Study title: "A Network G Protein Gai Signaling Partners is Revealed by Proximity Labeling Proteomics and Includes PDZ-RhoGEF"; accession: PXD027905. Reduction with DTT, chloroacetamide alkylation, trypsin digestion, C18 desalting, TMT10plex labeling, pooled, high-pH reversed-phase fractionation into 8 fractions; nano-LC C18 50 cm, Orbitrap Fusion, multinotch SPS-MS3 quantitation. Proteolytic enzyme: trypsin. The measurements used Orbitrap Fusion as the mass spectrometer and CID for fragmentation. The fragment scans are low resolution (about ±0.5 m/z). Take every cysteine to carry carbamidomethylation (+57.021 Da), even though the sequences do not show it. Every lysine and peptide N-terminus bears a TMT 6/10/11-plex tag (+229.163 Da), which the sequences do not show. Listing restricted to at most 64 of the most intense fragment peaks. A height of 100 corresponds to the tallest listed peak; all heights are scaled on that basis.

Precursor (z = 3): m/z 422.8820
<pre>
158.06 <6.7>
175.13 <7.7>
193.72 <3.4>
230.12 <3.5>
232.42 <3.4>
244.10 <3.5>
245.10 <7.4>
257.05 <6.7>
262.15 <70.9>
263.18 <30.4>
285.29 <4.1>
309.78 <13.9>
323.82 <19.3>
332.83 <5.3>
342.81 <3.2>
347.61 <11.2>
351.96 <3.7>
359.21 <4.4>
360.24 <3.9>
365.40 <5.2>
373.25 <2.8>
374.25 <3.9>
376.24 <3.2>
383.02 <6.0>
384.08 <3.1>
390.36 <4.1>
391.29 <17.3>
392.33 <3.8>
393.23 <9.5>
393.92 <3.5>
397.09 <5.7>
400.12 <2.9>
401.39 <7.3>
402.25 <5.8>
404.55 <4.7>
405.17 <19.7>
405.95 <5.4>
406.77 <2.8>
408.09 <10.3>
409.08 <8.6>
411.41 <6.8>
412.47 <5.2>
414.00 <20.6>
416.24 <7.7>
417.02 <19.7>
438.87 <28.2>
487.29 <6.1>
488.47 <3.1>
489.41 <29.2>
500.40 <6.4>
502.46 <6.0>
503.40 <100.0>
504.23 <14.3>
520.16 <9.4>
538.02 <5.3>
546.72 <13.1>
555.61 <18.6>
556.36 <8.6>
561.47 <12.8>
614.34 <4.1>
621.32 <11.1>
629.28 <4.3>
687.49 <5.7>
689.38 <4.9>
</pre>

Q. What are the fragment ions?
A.
- y1+, 175.13
- y2+, 262.15
- y3+, 391.29
- y4+, 520.16
- y5+, 621.32
- b3++, 323.82
- b5++, 438.87
- b6++, 503.40
- b7++, 546.72
- y1-NH3+, 158.06
- a2+, 489.41
- parent-H2O+++, 417.02
- y3+ M+1, 392.33

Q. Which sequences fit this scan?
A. RMETEESR, 99%

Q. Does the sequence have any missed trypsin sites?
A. 1 (after R1).

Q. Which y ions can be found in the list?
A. y1, y2, y3, y4 and y5.